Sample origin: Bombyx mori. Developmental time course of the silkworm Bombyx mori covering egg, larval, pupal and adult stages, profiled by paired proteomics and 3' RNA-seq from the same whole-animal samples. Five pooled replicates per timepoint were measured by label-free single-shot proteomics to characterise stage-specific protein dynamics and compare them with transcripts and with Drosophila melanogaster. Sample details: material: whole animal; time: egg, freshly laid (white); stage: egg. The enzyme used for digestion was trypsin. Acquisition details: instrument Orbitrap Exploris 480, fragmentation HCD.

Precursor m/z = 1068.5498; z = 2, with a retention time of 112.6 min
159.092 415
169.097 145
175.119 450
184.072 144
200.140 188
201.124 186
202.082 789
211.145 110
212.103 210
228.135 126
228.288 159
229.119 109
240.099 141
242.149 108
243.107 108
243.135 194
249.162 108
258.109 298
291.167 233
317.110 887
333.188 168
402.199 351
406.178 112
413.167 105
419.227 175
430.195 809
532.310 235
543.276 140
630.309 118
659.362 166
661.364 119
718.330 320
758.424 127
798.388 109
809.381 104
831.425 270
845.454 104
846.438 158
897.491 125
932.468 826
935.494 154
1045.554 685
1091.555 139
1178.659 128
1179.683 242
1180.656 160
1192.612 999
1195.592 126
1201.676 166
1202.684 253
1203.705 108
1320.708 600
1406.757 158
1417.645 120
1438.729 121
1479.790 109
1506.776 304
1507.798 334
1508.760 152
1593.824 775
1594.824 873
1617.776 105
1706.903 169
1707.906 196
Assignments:
175.119,y1
718.330,y5
932.468,y7
1045.554,y8
1192.612,y9
1320.708,y10
1506.776,y11
1593.824,y12
1706.903,y13
202.082,b2
317.110,b3
430.195,b4
543.276,b5
630.309,b6
1091.555,b9
845.454,y13-NH3(2+)
184.072,b2-H2O
413.167,b4-NH3
798.388,b7-H2O
402.199,a4
201.124,internal IS
229.119,internal DL
159.092,imm W
1594.824,y12 M+1
1707.906,y13 M+1
Best match: NSDLISWKFITLWENNR, probability 99%
PTMs: none
Calculated monoisotopic mass: 2135.0800 Da
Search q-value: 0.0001
Protein match: Low molecular mass lipoprotein 4 (LP4, Q00801)
Precursor neutral mass: 2135.085 Da
Order not fixed by the main ion series: N1-S2, T11-L12, W13-N16